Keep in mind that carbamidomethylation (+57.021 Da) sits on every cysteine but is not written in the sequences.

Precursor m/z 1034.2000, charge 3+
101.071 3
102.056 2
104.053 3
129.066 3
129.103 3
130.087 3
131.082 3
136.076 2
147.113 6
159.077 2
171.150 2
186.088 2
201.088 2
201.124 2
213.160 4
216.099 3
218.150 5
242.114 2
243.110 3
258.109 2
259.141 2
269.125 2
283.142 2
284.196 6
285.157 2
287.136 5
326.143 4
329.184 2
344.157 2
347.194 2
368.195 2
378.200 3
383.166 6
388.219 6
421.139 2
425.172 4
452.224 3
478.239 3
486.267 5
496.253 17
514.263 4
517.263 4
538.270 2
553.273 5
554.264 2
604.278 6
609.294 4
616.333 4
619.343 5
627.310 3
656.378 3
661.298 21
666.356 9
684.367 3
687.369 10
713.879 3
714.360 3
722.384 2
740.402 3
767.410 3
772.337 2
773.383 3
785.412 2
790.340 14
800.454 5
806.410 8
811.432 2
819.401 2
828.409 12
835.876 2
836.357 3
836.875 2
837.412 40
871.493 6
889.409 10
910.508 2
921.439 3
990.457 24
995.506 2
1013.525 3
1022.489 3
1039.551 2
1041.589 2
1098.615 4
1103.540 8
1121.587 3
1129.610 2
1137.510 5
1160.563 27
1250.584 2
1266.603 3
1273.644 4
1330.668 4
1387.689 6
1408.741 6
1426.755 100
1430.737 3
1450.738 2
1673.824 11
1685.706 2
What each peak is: 102.056 imm E; 129.103 y1-H2O; 130.087 y1-NH3; 147.113 y1; 186.088 GAG internal; 201.124 y2-NH3; 216.099 GTG internal; 218.150 y2; 284.196 LGL internal; 285.157 GGLG internal; 287.136 GAGT internal; 329.184 y3-H2O; 347.194 y3; 604.278 y5; 661.298 y6; 772.337 y7-H2O; 773.383 y16^2; 790.340 y7; 828.409 y18-H2O^2; 837.412 y18^2; 889.409 y8; 990.457 y9; 1103.540 y10; 1160.563 y11; 1273.644 y12; 1330.668 y13; 1387.689 y14; 1673.824 y18
Shortlist:
1) (+43.01)-GLVGTPAPFSIDTKGAGTGGLGLTVEGPCEAK, probability 0.90
Theoretical neutral mass: 3099.5547 Da
Share of listed intensity explained: 40%
From protein: Filamin-C (FLNC, Q14315)
Protein positions: 1075-1106
Taxon: Homo sapiens
Order taken from the database: G1-K14, G15-A16, G17-T18, P28-C29

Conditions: Organism of origin: Homo sapiens. Recorded for this sample: material: cells; extract: HLA class I bound peptides (immunoprecipitation); fraction: SCX fraction 1. These are HCD spectra.